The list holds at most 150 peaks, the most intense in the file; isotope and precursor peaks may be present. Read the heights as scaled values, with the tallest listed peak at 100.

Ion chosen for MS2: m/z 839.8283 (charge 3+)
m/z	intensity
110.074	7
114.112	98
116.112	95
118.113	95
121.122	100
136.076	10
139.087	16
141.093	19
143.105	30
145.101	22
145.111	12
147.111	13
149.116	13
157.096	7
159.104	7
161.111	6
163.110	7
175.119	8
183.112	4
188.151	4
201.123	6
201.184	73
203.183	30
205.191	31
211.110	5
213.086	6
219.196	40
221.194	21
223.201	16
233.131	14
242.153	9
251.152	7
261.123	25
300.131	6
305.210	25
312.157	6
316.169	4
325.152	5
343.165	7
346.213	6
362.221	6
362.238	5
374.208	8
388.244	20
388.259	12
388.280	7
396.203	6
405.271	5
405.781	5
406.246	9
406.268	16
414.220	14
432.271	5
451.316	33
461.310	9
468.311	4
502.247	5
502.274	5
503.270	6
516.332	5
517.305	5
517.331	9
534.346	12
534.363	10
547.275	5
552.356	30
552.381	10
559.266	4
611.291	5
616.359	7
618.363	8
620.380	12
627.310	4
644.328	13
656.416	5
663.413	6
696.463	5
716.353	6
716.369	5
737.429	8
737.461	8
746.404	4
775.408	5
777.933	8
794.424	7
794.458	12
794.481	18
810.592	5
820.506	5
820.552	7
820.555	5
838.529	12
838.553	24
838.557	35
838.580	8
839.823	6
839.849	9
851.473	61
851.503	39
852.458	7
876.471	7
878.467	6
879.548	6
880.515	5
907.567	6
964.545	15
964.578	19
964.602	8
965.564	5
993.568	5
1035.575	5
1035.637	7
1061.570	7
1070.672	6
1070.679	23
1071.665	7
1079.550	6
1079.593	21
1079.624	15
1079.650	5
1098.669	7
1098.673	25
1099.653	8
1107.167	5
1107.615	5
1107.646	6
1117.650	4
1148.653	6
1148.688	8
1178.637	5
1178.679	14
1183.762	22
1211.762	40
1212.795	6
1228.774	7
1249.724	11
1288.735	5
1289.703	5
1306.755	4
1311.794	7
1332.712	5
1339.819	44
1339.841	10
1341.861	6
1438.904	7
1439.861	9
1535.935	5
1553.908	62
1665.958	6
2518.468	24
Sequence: [iTRAQ8plex]-TK[iTRAQ8plex]PYIQVDIGGGQTK[iTRAQ8plex] (99%)
Modifications: an iTRAQ 8-plex tag on the N-terminus, an iTRAQ 8-plex tag on K2 and an iTRAQ 8-plex tag on K15
Chemical formula: C92[13C]21H189N28[15N]3O32
Share of listed intensity explained: 40%
Backbone bonds with an ion: 11 of 14
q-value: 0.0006
Protein: 78 kDa glucose-regulated protein (HSPA5, A0ABI7ZXH2)
Precursor neutral mass: 2516.463 Da
Order not shown by the fragments: K2-P3, G11-Q13
Marked peaks: 114.112 reporter ion; 116.112 reporter ion; 118.113 reporter ion; 121.122 reporter ion; 136.076 imm Y; 300.131 int GGGQ; 374.208 int PYI; 406.268 b1; 451.316 y1; 468.311 b3²⁺; 534.363 y2-H2O; 552.356 y2; 794.458 y5; 820.552 b2-H2O; 851.503 y6; 964.578 y7; 1061.570 y8-H2O; 1070.679 a4; 1079.593 y8; 1098.673 b4; 1178.679 y9; 1183.762 a5; 1211.762 b5; 1288.735 y10-H2O; 1289.703 y10-NH3; 1339.819 b6; 1438.904 b7; 1553.908 b8

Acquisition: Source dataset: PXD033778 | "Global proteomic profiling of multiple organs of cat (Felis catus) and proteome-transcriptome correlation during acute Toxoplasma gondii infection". The sample was prepared from Felis catus. Sample conditions: time: 7 days post-infection. Digestion: trypsin. Spectra were acquired on TripleTOF 5600.